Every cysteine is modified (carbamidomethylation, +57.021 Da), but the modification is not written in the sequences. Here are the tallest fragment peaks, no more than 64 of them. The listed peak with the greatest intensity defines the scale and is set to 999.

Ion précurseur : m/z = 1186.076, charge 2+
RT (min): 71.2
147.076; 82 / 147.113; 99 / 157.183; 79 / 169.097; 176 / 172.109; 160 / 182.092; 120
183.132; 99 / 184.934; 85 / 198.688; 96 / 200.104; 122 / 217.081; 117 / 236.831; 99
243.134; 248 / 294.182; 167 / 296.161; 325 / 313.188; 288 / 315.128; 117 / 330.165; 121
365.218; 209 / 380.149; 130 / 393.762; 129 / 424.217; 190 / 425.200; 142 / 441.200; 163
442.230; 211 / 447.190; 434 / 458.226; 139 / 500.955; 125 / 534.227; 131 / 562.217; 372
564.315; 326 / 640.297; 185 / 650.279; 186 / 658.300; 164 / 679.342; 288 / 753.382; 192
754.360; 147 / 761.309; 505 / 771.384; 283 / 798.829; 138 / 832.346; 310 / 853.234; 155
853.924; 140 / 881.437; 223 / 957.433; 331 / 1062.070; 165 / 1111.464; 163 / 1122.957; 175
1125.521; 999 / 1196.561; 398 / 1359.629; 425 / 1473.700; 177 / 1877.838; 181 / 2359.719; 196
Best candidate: QALESELQIYAPAYDDAQAFK
How sure: 0.99
Modified residues: none
Monoisotopic mass: 2370.1380 Da
Backbone bonds with an ion: 14 of 20
Protein match: Phosphotransferase (MMYC01_203869, A0A175W7P0)
Location: 378-398
Protein's organism: Madurella mycetomatis
Precursor neutral mass: 2370.137 Da
Residues whose order the peaks leave open: Q1-A2, S5-E6, Q8-I9, P12-A13, Y14-D15, A17-Q18
Peak assignments:
147.076; 82 <unknown> / 147.113; 99 <y1> / 157.183; 79 <unknown> / 169.097; 176 <int AP> / 172.109; 160 <a2> / 182.092; 120 <b2-H2O>
183.132; 99 <unknown> / 184.934; 85 <unknown> / 198.688; 96 <unknown> / 200.104; 122 <b2> / 217.081; 117 <int ES> / 236.831; 99 <unknown>
243.134; 248 <int LE> / 294.182; 167 <y2> / 296.161; 325 <b3-NH3> / 313.188; 288 <b3> / 315.128; 117 <unknown> / 330.165; 121 <int LES>
365.218; 209 <y3> / 380.149; 130 <unknown> / 393.762; 129 <unknown> / 424.217; 190 <b4-H2O> / 425.200; 142 <b4-NH3> / 441.200; 163 <unknown>
442.230; 211 <b4> / 447.190; 434 <int PAYD> / 458.226; 139 <int SELQ> / 500.955; 125 <unknown> / 534.227; 131 <unknown> / 562.217; 372 <int PAYDD>
564.315; 326 <y5> / 640.297; 185 <b6-H2O> / 650.279; 186 <unknown> / 658.300; 164 <b6> / 679.342; 288 <y6> / 753.382; 192 <b7-H2O>
754.360; 147 <b7-NH3> / 761.309; 505 <unknown> / 771.384; 283 <b7> / 798.829; 138 <unknown> / 832.346; 310 <unknown> / 853.234; 155 <unknown>
853.924; 140 <unknown> / 881.437; 223 <b8-H2O> / 957.433; 331 <y8> / 1062.070; 165 <unknown> / 1111.464; 163 <unknown> / 1122.957; 175 <unknown>
1125.521; 999 <y10> / 1196.561; 398 <y11> / 1359.629; 425 <y12> / 1473.700; 177 <unknown> / 1877.838; 181 <unknown> / 2359.719; 196 <unknown>

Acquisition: Taxon: Madurella mycetomatis. The sample: strain: MM55; material: mycelia; treatment: iron limitation; time: 7 days; medium: iron-deplete yeast nitrogen base with glucose and glutamine, pH 6.5; extract: SDS lysate, FASP tryptic digest. The digesting enzyme was trypsin. Fragmentation by HCD; spectra measured on Q Exactive.